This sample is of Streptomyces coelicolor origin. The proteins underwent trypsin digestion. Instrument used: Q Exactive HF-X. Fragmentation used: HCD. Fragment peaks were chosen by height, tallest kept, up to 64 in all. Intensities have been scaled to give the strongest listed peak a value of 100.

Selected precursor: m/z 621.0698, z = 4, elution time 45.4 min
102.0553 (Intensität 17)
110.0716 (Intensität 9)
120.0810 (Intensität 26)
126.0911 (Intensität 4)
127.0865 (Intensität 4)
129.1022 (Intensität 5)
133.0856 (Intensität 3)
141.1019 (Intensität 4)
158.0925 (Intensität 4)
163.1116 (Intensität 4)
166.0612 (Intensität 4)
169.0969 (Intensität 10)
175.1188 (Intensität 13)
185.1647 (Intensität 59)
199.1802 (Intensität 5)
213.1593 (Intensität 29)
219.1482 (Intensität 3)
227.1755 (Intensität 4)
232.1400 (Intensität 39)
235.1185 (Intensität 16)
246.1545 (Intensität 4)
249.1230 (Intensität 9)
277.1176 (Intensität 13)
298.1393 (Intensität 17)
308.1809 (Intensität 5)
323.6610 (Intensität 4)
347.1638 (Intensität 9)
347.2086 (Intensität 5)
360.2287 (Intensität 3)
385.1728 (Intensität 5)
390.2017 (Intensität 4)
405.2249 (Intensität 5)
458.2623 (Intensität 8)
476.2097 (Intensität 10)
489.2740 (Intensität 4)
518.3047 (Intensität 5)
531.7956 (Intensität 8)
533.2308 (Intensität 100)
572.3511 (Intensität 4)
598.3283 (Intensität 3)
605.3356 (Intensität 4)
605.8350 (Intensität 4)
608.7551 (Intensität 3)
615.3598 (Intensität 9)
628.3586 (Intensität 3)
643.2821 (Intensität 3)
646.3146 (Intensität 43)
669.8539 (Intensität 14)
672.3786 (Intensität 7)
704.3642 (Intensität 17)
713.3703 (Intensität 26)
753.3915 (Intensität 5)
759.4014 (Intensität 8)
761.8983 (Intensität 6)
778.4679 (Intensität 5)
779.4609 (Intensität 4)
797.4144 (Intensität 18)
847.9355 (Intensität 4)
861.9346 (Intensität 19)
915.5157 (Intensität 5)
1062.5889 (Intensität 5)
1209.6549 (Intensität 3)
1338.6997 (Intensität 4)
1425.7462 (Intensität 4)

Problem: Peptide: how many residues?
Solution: The peptide is 21 residues long.

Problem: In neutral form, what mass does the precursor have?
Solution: 2480.250 Da = 4 × (m/z − 1.00728).

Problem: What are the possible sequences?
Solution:
1) PHK(+42.01)LFLHFFESPAEILGEDGR [99%]

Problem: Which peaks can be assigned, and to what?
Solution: 102.06 (imm(E)), 110.07 (imm(H)), 120.08 (imm(F)), 126.09 (imm(K(ac)-NH3)), 141.10 (internal PA-CO), 158.09 (y1-NH3), 169.10 (internal PA), 175.12 (y1), 199.18 (internal IL-CO), 227.18 (internal IL), 232.14 (y2), 235.12 (b2), 249.12 (internal FE-CO), 277.12 (internal FE), 298.14 (internal PAE), 323.66 (y6²⁺), 347.16 (y3), 385.17 (internal ESPA), 405.22 (b3), 458.26 (b7²⁺), 476.21 (y4), 518.30 (b4), 531.80 (b8²⁺), 533.23 (y5), 605.34 (b9²⁺), 605.84 (b9²⁺ isotope), 646.31 (y6), 669.85 (b10²⁺), 704.36 (b11-H2O²⁺), 713.37 (b11²⁺), 759.40 (y7), 761.90 (b12²⁺), 778.47 (b6), 797.41 (b13²⁺), 861.93 (b14²⁺), 915.52 (b7), 1062.59 (b8), 1209.65 (b9), 1338.70 (b10), 1425.75 (b11)